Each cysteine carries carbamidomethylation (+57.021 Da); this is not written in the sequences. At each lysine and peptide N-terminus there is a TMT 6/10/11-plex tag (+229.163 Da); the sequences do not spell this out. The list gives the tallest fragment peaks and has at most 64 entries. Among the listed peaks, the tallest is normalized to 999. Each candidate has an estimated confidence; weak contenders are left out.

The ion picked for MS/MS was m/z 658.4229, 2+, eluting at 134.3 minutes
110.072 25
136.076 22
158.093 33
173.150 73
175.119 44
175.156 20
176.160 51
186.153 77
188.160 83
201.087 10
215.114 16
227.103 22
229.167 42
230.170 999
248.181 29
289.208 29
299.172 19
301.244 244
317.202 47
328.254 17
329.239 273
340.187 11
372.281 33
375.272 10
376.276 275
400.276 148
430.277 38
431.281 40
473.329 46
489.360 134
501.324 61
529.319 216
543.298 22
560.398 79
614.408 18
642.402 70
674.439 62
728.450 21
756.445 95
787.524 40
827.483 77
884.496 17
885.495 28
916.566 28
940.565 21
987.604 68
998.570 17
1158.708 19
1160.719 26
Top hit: VAELNALK
Certainty: near certain
Precursor mass error: +2.7 ppm
Share of listed intensity explained: 77%
Cleavages seen: 7 of 7
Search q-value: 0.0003
Precursor neutral mass: 1314.831 Da
Order not fixed by the main ion series: none
Labelled peaks:
110.072 25 n/a
136.076 22 n/a
158.093 33 n/a
173.150 73 n/a
175.119 44 n/a
175.156 20 n/a
176.160 51 n/a
186.153 77 n/a
188.160 83 n/a
201.087 10 int. AE
215.114 16 n/a
227.103 22 n/a
229.167 42 n/a
230.170 999 whole tag
248.181 29 n/a
289.208 29 n/a
299.172 19 int. LNA
301.244 244 a1
317.202 47 n/a
328.254 17 n/a
329.239 273 b1
340.187 11 n/a
372.281 33 a2
375.272 10 n/a
376.276 275 y1
400.276 148 b2
430.277 38 n/a
431.281 40 n/a
473.329 46 n/a
489.360 134 y2
501.324 61 a3
529.319 216 b3
543.298 22 n/a
560.398 79 y3
614.408 18 a4
642.402 70 b4
674.439 62 y4
728.450 21 a5
756.445 95 b5
787.524 40 y5
827.483 77 b6
884.496 17 n/a
885.495 28 n/a
916.566 28 y6
940.565 21 b7
987.604 68 y7
998.570 17 n/a
1158.708 19 n/a
1160.719 26 n/a

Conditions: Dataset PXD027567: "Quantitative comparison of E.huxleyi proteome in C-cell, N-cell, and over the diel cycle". Origin (species): Emiliania huxleyi. Proteins were proteolysed with trypsin. The instrument in this experiment was Q Exactive HF; ions were fragmented by HCD.